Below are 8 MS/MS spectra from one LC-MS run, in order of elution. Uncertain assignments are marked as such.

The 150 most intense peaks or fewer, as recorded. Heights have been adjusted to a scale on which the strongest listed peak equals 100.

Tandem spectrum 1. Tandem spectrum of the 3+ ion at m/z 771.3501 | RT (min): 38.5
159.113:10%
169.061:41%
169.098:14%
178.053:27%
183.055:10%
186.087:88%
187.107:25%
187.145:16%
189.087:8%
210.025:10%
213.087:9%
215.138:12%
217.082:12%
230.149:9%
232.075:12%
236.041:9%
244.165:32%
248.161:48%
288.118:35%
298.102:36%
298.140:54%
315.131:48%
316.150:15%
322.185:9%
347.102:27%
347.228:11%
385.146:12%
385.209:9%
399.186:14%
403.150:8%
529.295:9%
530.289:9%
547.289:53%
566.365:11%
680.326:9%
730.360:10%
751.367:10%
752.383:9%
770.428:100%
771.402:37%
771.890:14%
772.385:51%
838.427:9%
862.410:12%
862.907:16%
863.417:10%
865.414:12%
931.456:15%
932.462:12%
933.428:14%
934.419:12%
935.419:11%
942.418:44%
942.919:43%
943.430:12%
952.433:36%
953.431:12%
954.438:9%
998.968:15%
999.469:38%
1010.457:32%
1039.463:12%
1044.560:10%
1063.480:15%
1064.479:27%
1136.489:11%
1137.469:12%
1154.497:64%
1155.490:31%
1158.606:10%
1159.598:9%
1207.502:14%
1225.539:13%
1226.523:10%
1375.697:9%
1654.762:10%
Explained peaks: y4 566.365, y8 1044.560, y9 +N 1158.606, y14++ 862.410, y15++ +C(cam) 942.418, y16++ +L 998.968, y17++ +E 1063.480, b2 +GQ 186.087, b3 +E 315.131, y15-H2O++ 933.428, b2-NH3 169.061, b3-NH3 298.102, internal-C(cam)AD 347.102, y14++ iso1 862.907, y15++ iso1 942.919, y16++ iso1 999.469
Assignment: GQELC(cam)ADYSENTFTEYKKK as its M+1 isotope
Confidence in the match: 50%
Lower-ranked matches: GQELC(cam)ADYSEN(deam)TFTEYKKK (confidence 10%)
The 1 Da shift has two readings: isotope or deamidation.
Precursor neutral mass: 2311.028 Da (M+1 peak)

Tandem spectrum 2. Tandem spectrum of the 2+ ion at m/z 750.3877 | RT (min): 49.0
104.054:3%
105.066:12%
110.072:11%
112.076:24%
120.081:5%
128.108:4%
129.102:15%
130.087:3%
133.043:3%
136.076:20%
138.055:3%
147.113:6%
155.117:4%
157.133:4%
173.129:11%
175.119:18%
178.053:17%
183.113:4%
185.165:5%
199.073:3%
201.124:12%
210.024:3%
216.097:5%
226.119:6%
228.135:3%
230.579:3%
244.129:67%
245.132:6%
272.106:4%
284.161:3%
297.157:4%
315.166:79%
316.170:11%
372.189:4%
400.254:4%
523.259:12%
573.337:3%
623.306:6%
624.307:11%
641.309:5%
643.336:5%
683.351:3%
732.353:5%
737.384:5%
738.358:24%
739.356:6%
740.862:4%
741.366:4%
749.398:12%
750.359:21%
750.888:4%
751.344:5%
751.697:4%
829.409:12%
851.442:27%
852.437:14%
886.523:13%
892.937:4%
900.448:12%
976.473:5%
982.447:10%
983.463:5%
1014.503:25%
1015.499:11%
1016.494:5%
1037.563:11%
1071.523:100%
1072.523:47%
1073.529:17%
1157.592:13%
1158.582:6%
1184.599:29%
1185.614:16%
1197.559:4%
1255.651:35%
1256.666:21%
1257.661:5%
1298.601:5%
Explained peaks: -
Assignment: unidentified
Precursor neutral mass: 1498.761 Da

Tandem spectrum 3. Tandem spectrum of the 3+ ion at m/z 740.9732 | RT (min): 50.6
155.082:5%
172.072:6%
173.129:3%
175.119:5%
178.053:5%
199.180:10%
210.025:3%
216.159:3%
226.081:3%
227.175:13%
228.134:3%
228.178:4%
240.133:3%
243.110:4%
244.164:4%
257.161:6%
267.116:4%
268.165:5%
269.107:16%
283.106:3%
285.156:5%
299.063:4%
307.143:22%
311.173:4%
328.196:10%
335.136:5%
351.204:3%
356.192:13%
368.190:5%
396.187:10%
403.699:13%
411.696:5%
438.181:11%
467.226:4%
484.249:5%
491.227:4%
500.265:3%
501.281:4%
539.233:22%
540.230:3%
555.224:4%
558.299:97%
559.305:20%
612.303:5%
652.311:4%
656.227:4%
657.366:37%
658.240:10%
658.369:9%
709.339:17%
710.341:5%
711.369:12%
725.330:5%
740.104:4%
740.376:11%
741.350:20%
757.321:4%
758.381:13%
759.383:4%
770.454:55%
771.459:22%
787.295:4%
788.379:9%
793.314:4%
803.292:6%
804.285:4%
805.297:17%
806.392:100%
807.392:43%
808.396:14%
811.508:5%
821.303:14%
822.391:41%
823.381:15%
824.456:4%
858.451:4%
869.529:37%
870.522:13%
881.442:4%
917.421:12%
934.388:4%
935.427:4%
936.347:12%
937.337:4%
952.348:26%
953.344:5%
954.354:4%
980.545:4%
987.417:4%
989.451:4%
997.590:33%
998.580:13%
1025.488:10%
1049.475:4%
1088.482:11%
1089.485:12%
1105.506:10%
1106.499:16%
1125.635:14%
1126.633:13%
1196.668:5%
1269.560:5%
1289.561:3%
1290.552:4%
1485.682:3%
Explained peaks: y2 +C(cam)K 307.143, y3 +M 438.181, y4 +T 539.233, y5 +L 652.311, y6 +G 709.339, y7 +P 806.392, y7++ 403.699, y8 +Q(deam) 935.427, y9 +N 1049.475, y10 +G 1106.499, y11 +Y 1269.560, b2 +MH 269.107, b7 821.303, b8 +M 952.348, y7-H2O 788.379, y8-H2O 917.421, y10-H2O 1088.482, b6-H2O 656.227, b7-H2O 803.292, b7-NH3 804.285, a7 793.314, internal-PGL 268.165, internal-YGN 335.136, y6 iso1 710.341, y7 iso1 807.392, y7 iso2 808.396, b8 iso1 953.344, b8 iso2 954.354, y10-H2O iso1 1089.485
Assignment: MHSM(ox)NGFMYGNQ(deam)PGLTMC(cam)K
Confidence in the match: 95%
Lower-ranked matches: none found
Precursor neutral mass: 2219.898 Da

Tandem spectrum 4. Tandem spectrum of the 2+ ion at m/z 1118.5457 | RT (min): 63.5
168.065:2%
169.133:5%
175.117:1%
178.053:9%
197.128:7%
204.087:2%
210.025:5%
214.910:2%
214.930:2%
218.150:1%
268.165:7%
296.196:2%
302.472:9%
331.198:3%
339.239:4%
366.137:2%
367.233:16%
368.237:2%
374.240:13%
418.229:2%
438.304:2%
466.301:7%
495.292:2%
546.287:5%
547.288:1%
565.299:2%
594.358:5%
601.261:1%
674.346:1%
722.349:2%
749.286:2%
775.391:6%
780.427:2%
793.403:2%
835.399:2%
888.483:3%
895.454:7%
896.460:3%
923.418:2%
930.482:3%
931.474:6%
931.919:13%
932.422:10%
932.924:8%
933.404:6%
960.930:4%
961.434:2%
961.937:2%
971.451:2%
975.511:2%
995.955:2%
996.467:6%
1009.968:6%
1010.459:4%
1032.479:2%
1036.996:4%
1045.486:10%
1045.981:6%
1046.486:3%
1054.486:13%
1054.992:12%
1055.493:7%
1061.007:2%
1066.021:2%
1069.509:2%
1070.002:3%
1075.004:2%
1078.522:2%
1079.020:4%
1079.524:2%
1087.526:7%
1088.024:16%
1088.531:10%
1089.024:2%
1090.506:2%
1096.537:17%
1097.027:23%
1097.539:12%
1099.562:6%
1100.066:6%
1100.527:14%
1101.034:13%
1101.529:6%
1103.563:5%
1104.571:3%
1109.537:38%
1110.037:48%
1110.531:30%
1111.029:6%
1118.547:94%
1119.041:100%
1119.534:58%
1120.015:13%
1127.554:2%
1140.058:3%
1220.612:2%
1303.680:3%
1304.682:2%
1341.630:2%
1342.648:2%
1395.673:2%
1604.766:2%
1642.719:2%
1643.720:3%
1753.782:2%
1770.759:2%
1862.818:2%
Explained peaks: y2 +AK 218.150, y4 +GV 374.240, y6 +GD 546.287, y7 +Q 674.346, y8 +T 775.391, y9 +L 888.483, y10 +S 975.511, y11 +Q 1103.563, y13 +TV 1303.680, y16 +GED(k) 1642.719, b2 +VP 197.128, b3 +V 296.196, b4 +A 367.233, b5 +V 466.301, b6 +Q 594.358, b8 +GE 780.427, b9 +D(k) 933.404, a2 169.133, a4 339.239, a5 438.304, p-H2O++ 1109.537, p++ 1118.547, internal-PVA 268.165, internal-PVAVQ 495.292, b4 iso1 368.237, y6 iso1 547.288, y11 iso1 1104.571, p-H2O++ iso1 1110.037, p-H2O++ iso2 1110.531, p-H2O++ iso3 1111.029, p++ iso1 1119.041, p++ iso2 1119.534, y13 iso1 1304.682, y16 iso1 1643.720
Assignment: VPVAVQGEDTVQSLTQGDGVAK and a potassium ion in place of a proton (+37.956 Da), position not fixed by the fragments
Confidence in the match: 90%
Lower-ranked matches: none found
Precursor neutral mass: 2235.077 Da

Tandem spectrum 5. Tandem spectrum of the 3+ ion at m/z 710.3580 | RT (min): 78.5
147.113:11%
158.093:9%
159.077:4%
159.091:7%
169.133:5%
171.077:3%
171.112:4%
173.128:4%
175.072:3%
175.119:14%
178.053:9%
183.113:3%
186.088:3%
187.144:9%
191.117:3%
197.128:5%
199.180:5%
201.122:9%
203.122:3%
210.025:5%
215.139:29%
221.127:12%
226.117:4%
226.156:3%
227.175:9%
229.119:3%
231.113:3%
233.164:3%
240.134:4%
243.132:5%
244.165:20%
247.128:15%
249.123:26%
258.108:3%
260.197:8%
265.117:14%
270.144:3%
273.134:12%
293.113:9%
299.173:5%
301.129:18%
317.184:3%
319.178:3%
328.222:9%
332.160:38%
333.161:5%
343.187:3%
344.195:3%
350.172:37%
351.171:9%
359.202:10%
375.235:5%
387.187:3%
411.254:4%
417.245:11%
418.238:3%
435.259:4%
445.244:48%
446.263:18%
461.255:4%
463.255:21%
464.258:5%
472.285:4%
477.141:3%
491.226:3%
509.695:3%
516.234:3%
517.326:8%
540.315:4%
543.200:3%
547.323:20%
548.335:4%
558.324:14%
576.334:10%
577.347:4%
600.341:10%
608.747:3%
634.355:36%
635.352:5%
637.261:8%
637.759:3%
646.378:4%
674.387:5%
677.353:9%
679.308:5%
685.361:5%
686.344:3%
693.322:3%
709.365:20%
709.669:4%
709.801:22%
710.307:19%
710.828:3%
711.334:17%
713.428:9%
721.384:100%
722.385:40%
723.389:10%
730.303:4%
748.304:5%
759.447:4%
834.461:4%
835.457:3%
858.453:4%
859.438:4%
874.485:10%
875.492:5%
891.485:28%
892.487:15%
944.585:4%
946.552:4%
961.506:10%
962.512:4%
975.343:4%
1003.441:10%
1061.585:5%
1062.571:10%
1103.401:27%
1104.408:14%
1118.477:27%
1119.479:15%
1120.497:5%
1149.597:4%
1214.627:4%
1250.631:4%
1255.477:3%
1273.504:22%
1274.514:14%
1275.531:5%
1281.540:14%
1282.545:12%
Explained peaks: y1 +K 147.113, y2 +I 260.197, y3++ +I 187.144, y5 +SG 517.326, y6 +Q(deam) 646.378, y7 +L 759.447, y8 +D 874.485, y9 +S 961.506, y10 +T 1062.571, y11 +S 1149.597, y12 +T 1250.631, b2 +YE 293.113, b7-H2O 748.304, a2 265.117, y8 iso1 875.492, y9 iso1 962.512
Assignment: YEDGTLSLTSTSDLQ(deam)SGIIK
Confidence in the match: 90%
Lower-ranked matches: none found
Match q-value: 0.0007
Precursor neutral mass: 2128.052 Da

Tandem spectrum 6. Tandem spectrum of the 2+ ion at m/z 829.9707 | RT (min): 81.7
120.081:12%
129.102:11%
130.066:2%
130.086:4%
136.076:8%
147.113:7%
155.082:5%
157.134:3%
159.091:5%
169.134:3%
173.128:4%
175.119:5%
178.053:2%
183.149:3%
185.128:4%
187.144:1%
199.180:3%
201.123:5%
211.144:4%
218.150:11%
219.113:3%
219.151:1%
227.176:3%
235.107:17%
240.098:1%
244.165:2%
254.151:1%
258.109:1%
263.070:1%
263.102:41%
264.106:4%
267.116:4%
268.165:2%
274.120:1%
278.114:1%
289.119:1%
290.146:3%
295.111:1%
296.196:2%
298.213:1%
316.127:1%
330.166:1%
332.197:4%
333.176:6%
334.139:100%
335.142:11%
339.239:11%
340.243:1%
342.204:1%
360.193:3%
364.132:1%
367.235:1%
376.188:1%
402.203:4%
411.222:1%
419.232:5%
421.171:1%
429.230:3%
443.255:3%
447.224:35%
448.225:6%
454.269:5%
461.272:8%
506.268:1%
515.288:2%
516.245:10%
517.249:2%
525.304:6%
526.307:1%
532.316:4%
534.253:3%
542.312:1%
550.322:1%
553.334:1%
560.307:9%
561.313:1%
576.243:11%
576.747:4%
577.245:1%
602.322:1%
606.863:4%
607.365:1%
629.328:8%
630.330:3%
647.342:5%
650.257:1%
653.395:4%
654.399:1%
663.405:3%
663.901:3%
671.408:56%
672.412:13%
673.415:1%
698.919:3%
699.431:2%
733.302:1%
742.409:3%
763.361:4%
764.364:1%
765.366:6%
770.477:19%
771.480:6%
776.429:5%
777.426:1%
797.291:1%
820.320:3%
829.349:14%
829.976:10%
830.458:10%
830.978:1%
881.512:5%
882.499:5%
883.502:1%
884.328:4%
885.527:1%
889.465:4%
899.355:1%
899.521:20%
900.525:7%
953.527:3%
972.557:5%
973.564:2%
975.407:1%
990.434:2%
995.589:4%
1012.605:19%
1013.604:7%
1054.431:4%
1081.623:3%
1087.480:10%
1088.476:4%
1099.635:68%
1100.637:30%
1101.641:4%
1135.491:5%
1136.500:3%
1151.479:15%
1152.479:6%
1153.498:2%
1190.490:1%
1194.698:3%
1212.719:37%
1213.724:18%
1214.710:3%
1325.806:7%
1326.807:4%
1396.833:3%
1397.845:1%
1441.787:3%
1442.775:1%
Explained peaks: y1 +K 147.113, y2 +A 218.150, y3 +D 333.176, y4 +K 461.272, y6 +PL 671.408, y7 +V 770.477, y8 +Q(deam) 899.521, y9 +L 1012.605, y10 +S 1099.635, y10++ 550.322, y11 +L 1212.719, y11++ 606.863, y12 +L 1325.806, y12++ 663.405, y13 +A 1396.833, y13++ 698.919, b2 +DF 263.102, b3 +A 334.139, b4 +L 447.224, b5 +L 560.307, b6 +S 647.342, b8 +LQ(deam) 889.465, b13 1441.787, y1-H2O 129.102, y1-NH3 130.086, y2-NH3 201.123, y6-H2O 653.395, y8-H2O 881.512, y8-NH3 882.499, y10-H2O 1081.623, y11-H2O 1194.698, b3-H2O 316.127, b6-H2O 629.328, b7-H2O 742.409, a2 235.107, a5 532.316, p++ 829.976, internal-AL-CO 157.134, internal-PL-CO 183.149, internal-AL 185.128, internal-LL-CO 199.180, internal-PL 211.144, internal-FA 219.113, internal-LL 227.176, internal-ALL 298.213, internal-SLQ(deam) 330.166, internal-FAL 332.197, internal-PLK 339.239, internal-LQ(deam)V 342.204, internal-PLKD 454.269, internal-PLKDA 525.304, immonium F 120.081, y2 iso1 219.151, b2 iso1 264.106, b3 iso1 335.142, internal-PLK iso1 340.243, b4 iso1 448.225, internal-PLKDA iso1 526.307, b5 iso1 561.313, y11++ iso1 607.365, b6-H2O iso1 630.330, y6-H2O iso1 654.399, y12++ iso1 663.901, y6 iso1 672.412, y6 iso2 673.415, y7 iso1 771.480, y8-NH3 iso1 883.502, y8 iso1 900.525, y9 iso1 1013.604, y10 iso1 1100.637, y10 iso2 1101.641, y11 iso1 1213.724, y12 iso1 1326.807, y13 iso1 1397.845
Assignment: DFALLSLQ(deam)VPLKDAK
Confidence in the match: 99%
Lower-ranked matches: none found
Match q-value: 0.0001
Precursor neutral mass: 1657.927 Da

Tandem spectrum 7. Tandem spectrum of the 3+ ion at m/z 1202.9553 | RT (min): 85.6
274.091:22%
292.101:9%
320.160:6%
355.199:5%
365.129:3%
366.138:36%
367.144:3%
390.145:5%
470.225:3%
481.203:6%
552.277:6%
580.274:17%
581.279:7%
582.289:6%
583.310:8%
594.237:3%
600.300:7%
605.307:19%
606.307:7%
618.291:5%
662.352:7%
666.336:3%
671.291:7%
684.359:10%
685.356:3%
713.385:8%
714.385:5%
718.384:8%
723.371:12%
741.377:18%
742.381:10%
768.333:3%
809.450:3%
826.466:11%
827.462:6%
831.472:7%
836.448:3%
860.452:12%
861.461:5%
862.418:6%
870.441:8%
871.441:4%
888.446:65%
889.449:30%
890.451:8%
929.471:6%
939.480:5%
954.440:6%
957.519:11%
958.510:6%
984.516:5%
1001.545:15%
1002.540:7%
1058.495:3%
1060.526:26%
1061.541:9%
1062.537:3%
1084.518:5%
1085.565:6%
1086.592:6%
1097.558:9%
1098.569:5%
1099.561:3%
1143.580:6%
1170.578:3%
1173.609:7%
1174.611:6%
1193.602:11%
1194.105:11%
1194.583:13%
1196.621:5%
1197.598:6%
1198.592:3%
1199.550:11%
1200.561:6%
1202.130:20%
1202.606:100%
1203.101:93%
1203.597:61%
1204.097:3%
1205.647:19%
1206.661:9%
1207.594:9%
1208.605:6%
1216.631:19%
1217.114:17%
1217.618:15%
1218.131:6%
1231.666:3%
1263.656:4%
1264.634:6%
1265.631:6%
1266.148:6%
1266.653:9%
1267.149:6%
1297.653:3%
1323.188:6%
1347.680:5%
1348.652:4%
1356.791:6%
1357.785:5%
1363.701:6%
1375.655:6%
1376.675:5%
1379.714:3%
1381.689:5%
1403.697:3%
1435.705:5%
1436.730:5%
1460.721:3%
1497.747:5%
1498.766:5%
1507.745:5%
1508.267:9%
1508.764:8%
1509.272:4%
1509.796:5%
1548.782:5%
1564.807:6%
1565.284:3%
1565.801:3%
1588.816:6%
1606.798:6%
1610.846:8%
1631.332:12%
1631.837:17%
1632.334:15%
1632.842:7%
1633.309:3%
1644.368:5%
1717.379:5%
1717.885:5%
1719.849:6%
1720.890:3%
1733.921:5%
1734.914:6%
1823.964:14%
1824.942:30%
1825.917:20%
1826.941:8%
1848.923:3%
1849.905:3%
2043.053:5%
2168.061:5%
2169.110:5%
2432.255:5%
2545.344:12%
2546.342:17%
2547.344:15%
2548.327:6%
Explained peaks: y5 605.307, y6 +I 718.384, y7 +I 831.472, y11 1263.656, y14 +FVT 1610.846, y15++ +E 870.441, y30++ 1633.309, y12-NH3 1347.680, y13-H2O++ 723.371, y29-H2O++ 1588.816, b13-NH3 1381.689, b15-H2O 1564.807, b26-H2O++ 1379.714, b27-NH3++ 1436.730, y5 iso1 606.307, b15-H2O iso1 1565.801
Assignment: LEVANMQ(deam)AELVAKPSVSVEFVTN(deam)M(ox)GIIIPDFAR
Confidence in the match: 25%
Lower-ranked matches: LEVAN(deam)MQAELVAKPSVSVEFVTN(deam)M(ox)GIIIPDFAR (confidence 20%); LEVANMQAELVAKPSVSVEFVTN(deam)M(ox)GIIIPDFAR as its M+1 isotope (confidence 5%)
Precursor neutral mass: 3605.844 Da

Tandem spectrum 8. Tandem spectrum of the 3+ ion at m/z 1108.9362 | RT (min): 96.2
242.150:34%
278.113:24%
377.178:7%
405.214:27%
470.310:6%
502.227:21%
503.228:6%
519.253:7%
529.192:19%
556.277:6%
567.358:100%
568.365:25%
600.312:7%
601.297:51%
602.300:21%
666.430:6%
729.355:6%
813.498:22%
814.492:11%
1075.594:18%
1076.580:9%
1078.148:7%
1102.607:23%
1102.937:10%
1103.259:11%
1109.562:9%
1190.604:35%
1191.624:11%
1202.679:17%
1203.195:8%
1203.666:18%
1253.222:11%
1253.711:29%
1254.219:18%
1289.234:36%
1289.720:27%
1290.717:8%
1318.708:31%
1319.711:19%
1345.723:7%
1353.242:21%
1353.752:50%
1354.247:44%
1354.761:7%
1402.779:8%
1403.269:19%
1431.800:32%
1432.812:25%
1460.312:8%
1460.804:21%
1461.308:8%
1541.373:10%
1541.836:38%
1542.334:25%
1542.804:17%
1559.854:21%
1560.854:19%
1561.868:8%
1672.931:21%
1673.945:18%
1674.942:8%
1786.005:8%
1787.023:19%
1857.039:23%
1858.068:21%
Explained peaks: y4 470.310, y5 +P 567.358, y6 +V 666.430, y7 +F 813.498, y9 +FD 1075.594, y10 +D 1190.604, y11 +K 1318.708, y12 +L 1431.800, y13 +Q 1559.854, y14 +L 1672.931, y15 +L 1786.005, y16 +A 1857.039, y21++ 1202.679, y22++ +T 1253.222, y24++ +EA 1353.242, y25++ +V 1402.779, y26++ +N(deam) 1460.312, y27++ +Y 1541.836, b2 +QL 242.150, b3 +Y 405.214, y13-NH3 1542.804, b4-H2O 502.227, b5-H2O 601.297, p-H2O+++ 1102.607, b4-H2O iso1 503.228, y5 iso1 568.365, b5-H2O iso1 602.300, p-H2O+++ iso1 1102.937, y11 iso1 1319.711, y24++ iso1 1353.752, y24++ iso2 1354.247, y25++ iso1 1403.269, y12 iso1 1432.812, y26++ iso1 1460.804, y26++ iso2 1461.308, y27++ iso1 1542.334, y13 iso1 1560.854, y13 iso2 1561.868, y14 iso1 1673.945, y14 iso2 1674.942, y15 iso1 1787.023
Assignment: QLYN(deam)VEATSYALLALLQLKDFDFVPPVVR as its M+1 isotope
Confidence in the match: 90%
Lower-ranked matches: none found
Precursor neutral mass: 3323.787 Da (M+1 peak)

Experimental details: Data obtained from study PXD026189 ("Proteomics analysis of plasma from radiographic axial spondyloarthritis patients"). Sample origin: Homo sapiens. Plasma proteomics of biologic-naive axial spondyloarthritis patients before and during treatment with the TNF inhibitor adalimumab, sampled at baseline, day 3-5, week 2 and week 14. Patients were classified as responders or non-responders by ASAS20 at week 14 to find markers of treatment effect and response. Sample conditions: material: depleted plasma; treatment: adalimumab; clinical group: axial spondyloarthritis, non-responder. The proteins were cleaved with trypsin. MS instrument: Q Exactive HF.